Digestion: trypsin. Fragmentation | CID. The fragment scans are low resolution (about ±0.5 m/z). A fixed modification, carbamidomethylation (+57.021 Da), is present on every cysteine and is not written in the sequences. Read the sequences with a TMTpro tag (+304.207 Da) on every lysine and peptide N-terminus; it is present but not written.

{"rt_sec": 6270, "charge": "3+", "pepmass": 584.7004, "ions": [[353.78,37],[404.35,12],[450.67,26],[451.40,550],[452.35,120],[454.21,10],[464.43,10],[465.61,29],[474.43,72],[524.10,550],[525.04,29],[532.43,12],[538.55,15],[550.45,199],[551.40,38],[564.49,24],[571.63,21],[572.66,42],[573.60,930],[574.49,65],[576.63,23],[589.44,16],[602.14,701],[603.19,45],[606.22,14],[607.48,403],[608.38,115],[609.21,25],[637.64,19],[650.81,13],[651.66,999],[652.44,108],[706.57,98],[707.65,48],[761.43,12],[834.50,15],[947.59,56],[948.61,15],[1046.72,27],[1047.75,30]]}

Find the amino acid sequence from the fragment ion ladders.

With m/z 584.7004 and charge 3+, the precursor has a neutral mass of 1751.079 Da.

For the y series, read from the C-terminus and start from water plus a proton (19.018):
y1 451.40: +432.38 = K(+304.21)
y2 550.45: +99.05 = V
y3 607.48: +57.03 = G
y4 706.57: +99.09 = V
Difference between MH+ and the last y ion: 1045.52 = a gap (residues unknown)

Here is the b series, read from the N-terminus and starting from a proton (1.007):
b1 404.35: +403.34 = V with the terminal +304.21
b? 834.50: +430.15 = a gap (residues unknown)
b? 947.59: +113.09 = L/I
b? 1046.72: +99.13 = V

These steps get as far as V<gap 430.15>LVVGVK, leaving the gaps open. Any L could be I.

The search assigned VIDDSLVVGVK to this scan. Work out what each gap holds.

IDDS weighs 430.170, for the gap of 430.15.
Total: 1751.069 Da calculated, 1751.079 Da from the precursor.

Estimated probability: 0.99
Interpreted peaks: 353.78 (y4++), 404.35 (b1), 451.40 (y1), 452.35 (y1 isotope), 474.43 (b6++), 524.10 (b7++), 550.45 (y2), 551.40 (y2 isotope), 564.49 (b8-H2O++), 573.60 (b8++), 602.14 (b9++), 607.48 (y3), 608.38 (y3 isotope), 651.66 (b10++), 706.57 (y4), 707.65 (y4 isotope), 834.50 (b5), 947.59 (b6), 948.61 (b6 isotope), 1046.72 (b7)